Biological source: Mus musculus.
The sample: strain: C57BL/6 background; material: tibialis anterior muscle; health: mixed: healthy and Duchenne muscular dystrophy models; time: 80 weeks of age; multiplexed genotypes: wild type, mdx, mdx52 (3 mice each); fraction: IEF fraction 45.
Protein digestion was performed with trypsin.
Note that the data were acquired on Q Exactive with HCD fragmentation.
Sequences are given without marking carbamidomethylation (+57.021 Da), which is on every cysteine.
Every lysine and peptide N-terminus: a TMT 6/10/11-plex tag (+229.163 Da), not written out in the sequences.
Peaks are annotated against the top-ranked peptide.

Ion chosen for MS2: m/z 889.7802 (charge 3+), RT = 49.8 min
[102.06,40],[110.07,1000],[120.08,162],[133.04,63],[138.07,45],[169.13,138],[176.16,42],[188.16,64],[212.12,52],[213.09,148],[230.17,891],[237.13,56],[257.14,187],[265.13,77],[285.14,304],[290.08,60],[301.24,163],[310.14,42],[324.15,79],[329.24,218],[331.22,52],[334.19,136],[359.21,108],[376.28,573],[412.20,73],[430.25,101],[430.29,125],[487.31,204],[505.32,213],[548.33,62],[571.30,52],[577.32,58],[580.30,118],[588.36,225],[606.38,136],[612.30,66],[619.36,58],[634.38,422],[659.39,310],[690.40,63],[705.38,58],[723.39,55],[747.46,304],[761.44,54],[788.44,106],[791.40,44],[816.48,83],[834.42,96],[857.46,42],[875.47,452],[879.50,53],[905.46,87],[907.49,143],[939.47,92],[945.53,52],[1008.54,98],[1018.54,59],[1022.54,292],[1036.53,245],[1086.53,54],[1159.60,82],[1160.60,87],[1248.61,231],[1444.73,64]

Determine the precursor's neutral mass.
Result 2666.319 Da; calc: (m/z − 1.00728) × 3.

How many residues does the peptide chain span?
Length: 19 residues.

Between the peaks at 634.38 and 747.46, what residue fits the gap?
It works out to 113.08, which fits leucine or isoleucine (L/I) (residue mass 113.08).

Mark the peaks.
- 376.28: y1
- 505.32: y2
- 723.39: y4
- 939.47: y6
- 1086.53: y7
- 612.30: y8++
- 329.24: b1
- 430.29: b2
- 487.31: b3
- 634.38: b4
- 747.46: b5
- 907.49: b6
- 1036.53: b7
- 1248.61: b9
- 1444.73: b11
- 791.40: b12++
- 588.36: y3-CH4SO
- 659.39: y4-CH4SO
- 705.38: y4-H2O
- 788.44: y5-CH4SO
- 834.42: y5-H2O
- 875.47: y6-CH4SO
- 1022.54: y7-CH4SO
- 1159.60: y8-CH4SO
- 580.30: y8-CH4SO++
- 301.24: a1
- 606.38: a4
- 879.50: a6
- 1008.54: a7
- 213.09: internal PD
- 237.13: internal VH
- 257.14: internal HF-CO
- 285.14: internal HF
- 290.08: internal CE
- 310.14: internal PDP
- 334.19: internal PVH
- 102.06: E immonium
- 110.07: H immonium
- 120.08: F immonium
- 133.04: C(cam) immonium
- 230.17: intact tag
- 1160.60: y8-CH4SO isotope

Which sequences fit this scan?
1. VTGFLCEPDPVHFSEAM[Oxidation]EK [firm]

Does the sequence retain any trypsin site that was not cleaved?
Missed sites: 0.

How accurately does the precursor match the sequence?
We calculate m/z 889.7781, so the error is +2.3 ppm.